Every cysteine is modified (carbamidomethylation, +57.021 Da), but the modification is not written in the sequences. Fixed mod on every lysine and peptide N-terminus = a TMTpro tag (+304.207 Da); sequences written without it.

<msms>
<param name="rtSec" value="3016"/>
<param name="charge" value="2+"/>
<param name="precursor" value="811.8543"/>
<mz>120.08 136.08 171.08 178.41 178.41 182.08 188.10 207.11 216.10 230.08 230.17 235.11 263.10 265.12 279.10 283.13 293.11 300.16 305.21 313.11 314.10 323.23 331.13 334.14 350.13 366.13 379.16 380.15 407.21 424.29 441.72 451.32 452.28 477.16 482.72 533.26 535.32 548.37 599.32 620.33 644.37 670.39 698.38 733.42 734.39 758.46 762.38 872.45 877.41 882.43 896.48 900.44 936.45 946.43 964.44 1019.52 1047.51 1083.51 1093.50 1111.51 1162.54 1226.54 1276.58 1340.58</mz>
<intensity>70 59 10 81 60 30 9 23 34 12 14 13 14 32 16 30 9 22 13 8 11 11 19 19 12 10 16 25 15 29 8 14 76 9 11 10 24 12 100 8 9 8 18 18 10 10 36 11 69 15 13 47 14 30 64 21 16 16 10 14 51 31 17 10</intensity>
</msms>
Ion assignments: immonium F 120.08, immonium Y 136.08, y1 182.08, internal NT-CO 188.10, internal SF-CO 207.11, internal NT 216.10, internal DN 230.08, internal SF 235.11, internal FD 263.10, y2-H2O 265.12, internal YD 279.10, y2 283.13, cleaved tag 305.21, internal DNT-H2O 313.11, internal DNT 331.13, internal DSF 350.13, internal YDS 366.13, y3-H2O 379.16, y3-NH3 380.15, a1 424.29, b1 452.28, b2-CH4SO 535.32, b2 599.32, b3-CH4SO 698.38, a3 734.39, b3 762.38, b4 877.41, b5-CH4SO 900.44, a5 936.45, b5-H2O 946.43, b5 964.44, b6-CH4SO 1047.51, a6 1083.51, b6-H2O 1093.50, b6 1111.51, b7-CH4SO 1162.54, b7 1226.54, b8-CH4SO 1276.58, b8 1340.58
Candidate peptides:
- FM(+15.99)YDSFDNTY	near certain
Mods: oxidation on M2 | Monoisotopic mass: 1621.6931 Da | Cleavages seen: 9 of 9 | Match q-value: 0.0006 | Measured neutral mass: 1621.694 Da | Order taken from the database: none

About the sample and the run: The origin of the sample is Homo sapiens. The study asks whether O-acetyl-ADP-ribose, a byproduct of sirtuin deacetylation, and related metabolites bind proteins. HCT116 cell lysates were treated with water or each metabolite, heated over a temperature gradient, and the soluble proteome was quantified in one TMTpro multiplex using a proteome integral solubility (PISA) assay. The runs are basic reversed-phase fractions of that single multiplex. Recorded for this sample: strain: HCT116; material: cell lysate; extract: soluble fraction after 48-58 °C heat gradient; multiplexed treatments: water control, O-acetyl-ADP-ribose, ADP-ribose, nicotinamide, NAD, AMP (1 mM each). Digestion: trypsin. Fragmentation was carried out by HCD, with Orbitrap Fusion Lumos as the instrument.